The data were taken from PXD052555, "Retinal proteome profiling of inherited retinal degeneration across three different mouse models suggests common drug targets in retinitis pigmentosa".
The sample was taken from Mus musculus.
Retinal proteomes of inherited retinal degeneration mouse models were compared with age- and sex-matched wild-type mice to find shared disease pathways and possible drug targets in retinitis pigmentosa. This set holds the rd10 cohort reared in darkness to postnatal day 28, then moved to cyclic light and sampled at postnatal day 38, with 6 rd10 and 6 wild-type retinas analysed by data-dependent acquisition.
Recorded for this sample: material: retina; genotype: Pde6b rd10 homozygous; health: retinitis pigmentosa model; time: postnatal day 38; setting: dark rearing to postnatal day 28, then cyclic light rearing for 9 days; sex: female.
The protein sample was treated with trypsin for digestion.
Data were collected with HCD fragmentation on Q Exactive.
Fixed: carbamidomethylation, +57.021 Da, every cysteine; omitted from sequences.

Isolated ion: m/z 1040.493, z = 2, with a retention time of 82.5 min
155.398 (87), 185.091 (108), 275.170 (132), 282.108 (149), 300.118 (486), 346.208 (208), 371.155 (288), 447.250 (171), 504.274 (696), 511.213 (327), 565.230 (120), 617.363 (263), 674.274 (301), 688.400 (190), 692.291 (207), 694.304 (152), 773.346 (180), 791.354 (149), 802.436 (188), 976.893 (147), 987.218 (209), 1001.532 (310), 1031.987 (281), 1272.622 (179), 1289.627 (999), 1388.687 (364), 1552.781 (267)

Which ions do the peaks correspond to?
275.170 (y2), 346.208 (y3), 447.250 (y4), 504.274 (y5), 617.363 (y6), 688.400 (y7), 802.436 (y8), 1001.532 (y10), 1289.627 (y12), 1388.687 (y13), 185.091 (b2), 300.118 (b3), 371.155 (b4), 692.291 (b7), 791.354 (b8), 282.108 (b3-H2O), 511.213 (b6-H2O), 674.274 (b7-H2O), 773.346 (b8-H2O), 1031.987 (p-NH3^2+)

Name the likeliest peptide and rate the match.
- PSDAGTYVCQAQNALGTAQK: confident

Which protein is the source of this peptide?
Basement membrane-specific heparan sulfate proteoglycan core protein (Hspg2, Q05793), residues 2498 to 2517.

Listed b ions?
b2, b3, b4, b7 and b8.

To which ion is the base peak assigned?
m/z 1289.627 corresponds to y12, i.e. the last 12 residues (CQAQNALGTAQK), charge 1+.